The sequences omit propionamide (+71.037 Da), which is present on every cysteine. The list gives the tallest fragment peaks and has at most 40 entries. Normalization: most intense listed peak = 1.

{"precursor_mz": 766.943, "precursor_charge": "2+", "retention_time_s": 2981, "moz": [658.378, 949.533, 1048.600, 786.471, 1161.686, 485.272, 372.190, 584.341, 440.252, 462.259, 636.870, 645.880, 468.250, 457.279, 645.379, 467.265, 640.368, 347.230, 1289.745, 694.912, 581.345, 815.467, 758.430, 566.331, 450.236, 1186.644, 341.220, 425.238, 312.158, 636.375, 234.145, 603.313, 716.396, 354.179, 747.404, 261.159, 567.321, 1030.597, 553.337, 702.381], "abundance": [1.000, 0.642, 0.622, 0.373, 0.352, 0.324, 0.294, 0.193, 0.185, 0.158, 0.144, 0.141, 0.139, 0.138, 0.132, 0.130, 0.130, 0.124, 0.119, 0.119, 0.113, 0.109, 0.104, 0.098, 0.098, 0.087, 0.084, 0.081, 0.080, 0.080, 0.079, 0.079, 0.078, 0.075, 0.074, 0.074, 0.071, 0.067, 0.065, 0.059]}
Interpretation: GSVQIVYKPVDLSK, 0.99
Modified residues: none; Formula: C70H117N17O21; Theoretical neutral mass: 1531.8610 Da; Intensity explained: 92%; Bonds covered: 10 of 13; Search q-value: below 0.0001; Protein match: Microtubule-associated protein tau (MAPT, P10636); Taxon: Homo sapiens; Precursor neutral mass: 1531.871 Da; Order not fixed by the main ion series: G1-S2, P9-V10, S13-K14
Identified fragments:
  234.145 y2
  312.158 int(PVD)
  341.220 int(VQI)
  347.230 y3
  354.179 b4-18
  372.190 b4
  425.238 int(PVDL)
  440.252 int(KPVD)
  457.279 a5
  462.259 y4
  467.265 b5-18
  468.250 b5-17
  485.272 b5
  566.331 b6-18
  567.321 b6-17
  581.345 y10^2
  584.341 b6
  636.375 y11-18^2
  636.870 y11-17^2
  640.368 y6-18
  645.379 y11^2
  645.880 y11^2 iso1
  658.378 y6
  694.912 y12^2
  747.404 b7
  758.430 prec-17^2
  786.471 y7
  949.533 y8
  1030.597 y9-18
  1048.600 y9
  1161.686 y10
  1186.644 b11
  1289.745 y11

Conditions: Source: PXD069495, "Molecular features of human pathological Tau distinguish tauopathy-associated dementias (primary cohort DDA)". The sample was taken from Homo sapiens. Experimental condition: material: cerebral cortex; clinical group: Alzheimer disease; extract: sarkosyl-insoluble fraction. Protein cleavage by trypsin. Spectra from timsTOF Pro.